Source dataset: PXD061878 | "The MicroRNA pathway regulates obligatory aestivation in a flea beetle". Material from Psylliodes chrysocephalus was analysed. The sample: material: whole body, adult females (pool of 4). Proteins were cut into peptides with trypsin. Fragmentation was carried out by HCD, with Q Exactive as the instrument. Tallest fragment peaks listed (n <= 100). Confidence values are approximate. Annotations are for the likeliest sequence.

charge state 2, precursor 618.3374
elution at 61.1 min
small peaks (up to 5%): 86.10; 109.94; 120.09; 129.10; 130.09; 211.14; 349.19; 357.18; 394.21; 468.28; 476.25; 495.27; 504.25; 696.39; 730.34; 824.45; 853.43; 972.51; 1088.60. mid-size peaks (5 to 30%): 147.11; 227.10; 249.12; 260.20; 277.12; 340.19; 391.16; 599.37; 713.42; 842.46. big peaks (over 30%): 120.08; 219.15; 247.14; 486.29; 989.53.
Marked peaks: 147.11: y1 | 260.20: y2 | 486.29: y4 | 599.37: y5 | 713.42: y6 | 842.46: y7 | 989.53: y8 | 495.27: y8++ | 1088.60: y9 | 247.14: b2 | 394.21: b3 | 129.10: y1-H2O | 130.09: y1-NH3 | 468.28: y4-H2O | 696.39: y6-NH3 | 824.45: y7-H2O | 972.51: y8-NH3 | 219.15: a2 | 211.14: internal LP | 227.10: internal PE | 249.12: internal FE-CO | 277.12: internal FE | 340.19: internal LPE | 357.18: internal ENL | 391.16: internal FEN | 504.25: internal FENL | 86.10: Imm-L/I | 120.08: Imm-F
Top candidate: FVFENLPELK 99%
Modified residues: none | Elemental formula: C60H90N12O16 | Precursor mass error: +0.4 ppm | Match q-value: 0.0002 | Observed mass: 1234.660 Da